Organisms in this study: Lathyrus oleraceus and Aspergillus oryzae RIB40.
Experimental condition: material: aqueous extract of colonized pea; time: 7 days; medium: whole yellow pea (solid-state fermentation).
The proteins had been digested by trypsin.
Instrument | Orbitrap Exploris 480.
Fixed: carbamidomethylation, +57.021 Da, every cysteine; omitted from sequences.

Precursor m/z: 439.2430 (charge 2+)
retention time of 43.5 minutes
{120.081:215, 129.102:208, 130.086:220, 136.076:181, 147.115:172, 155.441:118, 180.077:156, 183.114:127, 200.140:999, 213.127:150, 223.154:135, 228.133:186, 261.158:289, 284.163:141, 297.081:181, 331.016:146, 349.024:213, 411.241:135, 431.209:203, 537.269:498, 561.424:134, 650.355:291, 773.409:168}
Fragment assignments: immonium F (120.081), y1-H2O (129.102), y1-NH3 (130.086), y1 (147.115), a2 (200.140), b2 (228.133), y2 (261.158), y4 (537.269), y5 (650.355)
Peptide call: NLIFENK, 0.95
Mass error: +1.1 ppm; Explained intensity: 58%; Backbone bonds with an ion: 4 of 6; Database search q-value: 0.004; Protein: DNA, SC010 (AO090010000182, Q2TXE1); Residues: 29-35; Protein's organism: Aspergillus oryzae; Cleavage: one end was not made by the enzyme